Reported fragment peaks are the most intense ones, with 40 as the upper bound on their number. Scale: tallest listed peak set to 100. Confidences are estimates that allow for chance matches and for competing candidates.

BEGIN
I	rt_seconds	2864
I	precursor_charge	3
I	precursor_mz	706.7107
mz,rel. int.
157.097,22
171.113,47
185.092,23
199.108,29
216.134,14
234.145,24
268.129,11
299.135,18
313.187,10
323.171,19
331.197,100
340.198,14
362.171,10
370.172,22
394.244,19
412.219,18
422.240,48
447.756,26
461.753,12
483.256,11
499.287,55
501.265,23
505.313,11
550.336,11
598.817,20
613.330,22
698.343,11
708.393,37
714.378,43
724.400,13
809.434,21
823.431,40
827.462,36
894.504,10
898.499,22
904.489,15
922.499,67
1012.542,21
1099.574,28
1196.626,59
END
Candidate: PTSSKPPGAVPSNALTNPAPSK (confidence 0.99)
Modifications: none; Molecular formula: C92H152N26O31; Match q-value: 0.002; Protein's organism: Homo sapiens
Matched peaks: y3+ = 331.197, b10+ = 922.499, y12+ = 1196.626, y5+ = 499.287, internal PPGAV = 422.240, a2+ = 171.113, y7+ = 714.378, b9+ = 823.431, y8+ = 827.462, b2+ = 199.108, y11+ = 1099.574, y2+ = 234.145, internal PS = 185.092, b5+ = 501.265, y6+ = 613.330, internal PSNA = 370.172, y3-H2O++ = 157.097, y9+ = 898.499, y10+ = 1012.542, y17++ = 809.434, y12++ = 598.817, internal PPGA = 323.171, b9++ = 412.219, internal PSN = 299.135, b10-H2O+ = 904.489, y2-H2O+ = 216.134, b10++ = 461.753, b3-H2O+ = 268.129, b5-H2O+ = 483.256, y3-H2O+ = 313.187, a10+ = 894.504

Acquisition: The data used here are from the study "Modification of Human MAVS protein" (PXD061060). Organism of origin: Homo sapiens. Sample details: strain: HEK293; material: immunoprecipitated MAVS protein gel band; genotype: MAVS overexpression (plasmid transfection); time: 24 h after transfection; extract: MAVS immunoprecipitation, in-gel trypsin digest. The protease used was trypsin. Instrument and fragmentation method: Orbitrap Exploris 480, HCD.